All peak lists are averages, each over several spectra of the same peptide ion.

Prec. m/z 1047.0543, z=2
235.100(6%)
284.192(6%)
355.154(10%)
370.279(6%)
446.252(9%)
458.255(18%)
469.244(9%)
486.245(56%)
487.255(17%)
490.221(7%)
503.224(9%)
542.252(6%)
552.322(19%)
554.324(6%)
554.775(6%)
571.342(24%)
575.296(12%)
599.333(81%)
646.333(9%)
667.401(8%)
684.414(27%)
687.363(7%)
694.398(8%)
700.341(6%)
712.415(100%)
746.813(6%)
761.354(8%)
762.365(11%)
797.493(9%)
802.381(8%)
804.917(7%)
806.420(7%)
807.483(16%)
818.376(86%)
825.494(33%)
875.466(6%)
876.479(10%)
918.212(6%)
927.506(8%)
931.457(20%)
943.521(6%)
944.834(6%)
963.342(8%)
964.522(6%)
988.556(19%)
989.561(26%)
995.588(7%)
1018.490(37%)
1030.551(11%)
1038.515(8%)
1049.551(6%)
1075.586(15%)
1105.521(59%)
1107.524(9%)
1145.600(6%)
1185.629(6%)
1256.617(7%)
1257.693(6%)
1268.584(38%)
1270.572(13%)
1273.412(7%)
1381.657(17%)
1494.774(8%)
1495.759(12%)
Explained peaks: 446.252 [y4], 575.296 [y5 +E], 646.333 [y6 +A], 761.354 [y7 +D], 818.376 [y8 +G], 931.457 [y9 +L], 1018.490 [y10 +S], 1105.521 [y11 +S], 1268.584 [y12 +Y], 1381.657 [y13 +L], 486.245 [b5], 599.333 [b6 +L], 712.415 [b7 +L], 825.494 [b8 +L], 988.556 [b9 +Y], 1075.586 [b10 +S], 355.154 [b4-H2O], 694.398 [b7-H2O], 807.483 [b8-H2O], 1257.693 [b12-H2O], 458.255 [a5], 571.342 [a6], 684.414 [a7], 797.493 [a8], 1038.515 [precursor-NH3++], 284.192 [internal GLL], 487.255 [b5 isotope]
Leading candidate: DLSGLLLLYSSLGDAEGIEK
Match confidence: very strong
Other contenders: none
Order not fixed by the main ion series: D1-L5, G17-K20

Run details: Organism(s): Zea mays. Precursor fragmentation: CID.